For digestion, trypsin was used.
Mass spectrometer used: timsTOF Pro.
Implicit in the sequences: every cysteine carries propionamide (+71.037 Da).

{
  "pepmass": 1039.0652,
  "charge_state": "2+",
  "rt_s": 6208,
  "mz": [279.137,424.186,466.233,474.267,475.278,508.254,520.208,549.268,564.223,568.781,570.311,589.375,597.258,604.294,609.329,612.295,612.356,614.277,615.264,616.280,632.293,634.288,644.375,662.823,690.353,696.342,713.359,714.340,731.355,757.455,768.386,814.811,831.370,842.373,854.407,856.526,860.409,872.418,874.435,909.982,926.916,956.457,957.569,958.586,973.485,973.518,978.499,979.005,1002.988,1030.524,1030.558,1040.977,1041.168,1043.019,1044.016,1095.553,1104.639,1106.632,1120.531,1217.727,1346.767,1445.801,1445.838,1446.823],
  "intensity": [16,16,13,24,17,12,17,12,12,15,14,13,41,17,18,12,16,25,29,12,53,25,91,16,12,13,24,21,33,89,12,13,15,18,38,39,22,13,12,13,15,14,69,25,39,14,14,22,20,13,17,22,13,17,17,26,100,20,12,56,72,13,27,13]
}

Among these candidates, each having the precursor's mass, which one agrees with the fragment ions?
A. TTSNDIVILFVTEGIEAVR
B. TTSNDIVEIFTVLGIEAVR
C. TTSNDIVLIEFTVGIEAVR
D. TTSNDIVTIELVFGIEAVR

Answer: B
Match counts for b and y ions: 7 for A, 13 for B, 6 for C and 6 for D.

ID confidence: 99%
Identified fragments:
474.267 y4
604.294 a6
614.277 b6-H2O
615.264 b6-NH3
632.293 b6
644.375 y6
714.340 b7-NH3
731.355 b7
757.455 y7
856.526 y8
860.409 b8
956.457 b9-NH3
957.569 y9
973.485 b9
1030.558 p-NH3(2+)
1104.639 y10
1217.727 y11
1346.767 y12
1445.838 y13